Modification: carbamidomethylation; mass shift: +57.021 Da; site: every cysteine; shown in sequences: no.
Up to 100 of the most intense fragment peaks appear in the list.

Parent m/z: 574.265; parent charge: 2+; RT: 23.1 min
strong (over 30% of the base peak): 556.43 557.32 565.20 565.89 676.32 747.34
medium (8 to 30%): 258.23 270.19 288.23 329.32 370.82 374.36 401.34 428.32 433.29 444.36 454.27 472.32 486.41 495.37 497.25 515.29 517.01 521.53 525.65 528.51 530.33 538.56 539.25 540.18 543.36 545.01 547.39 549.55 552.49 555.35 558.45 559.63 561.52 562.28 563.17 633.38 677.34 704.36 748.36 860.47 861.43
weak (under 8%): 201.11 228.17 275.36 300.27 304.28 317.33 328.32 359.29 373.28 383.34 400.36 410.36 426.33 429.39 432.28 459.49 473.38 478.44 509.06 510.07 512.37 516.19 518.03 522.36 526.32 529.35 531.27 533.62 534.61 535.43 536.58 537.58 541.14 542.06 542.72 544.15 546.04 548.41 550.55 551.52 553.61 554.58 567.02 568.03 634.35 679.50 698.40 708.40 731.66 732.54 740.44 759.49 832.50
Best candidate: ASELANEEER - 99%
Modified residues: none
Chemical formula: C45H74N14O21
Theoretical neutral mass: 1146.5153 Da
Intensity explained: 30%
Bonds covered: 7 of 9
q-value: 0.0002
Observed mass: 1146.515 Da
Peak assignments:
304.28,y2
433.29,y3
562.28,y4
676.32,y5
747.34,y6
374.36,y6++
860.47,y7
495.37,y8++
288.23,b3
401.34,b4
472.32,b5
270.19,b3-H2O
454.27,b5-H2O
698.40,b7-NH3
373.28,a4
565.20,p-H2O++
473.38,b5 iso1
677.34,y5 iso1
748.36,y6 iso1
861.43,y7 iso1

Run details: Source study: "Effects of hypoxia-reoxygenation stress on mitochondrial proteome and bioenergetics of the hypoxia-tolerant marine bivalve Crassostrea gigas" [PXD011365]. Species: Magallana gigas. Experimental condition: material: gill mitochondria; extract: phosphoprotein-enriched mitochondrial proteins. Peptides were generated by digestion with trypsin. Peptides were fragmented with CID. The fragment scans are low resolution (about ±0.5 m/z).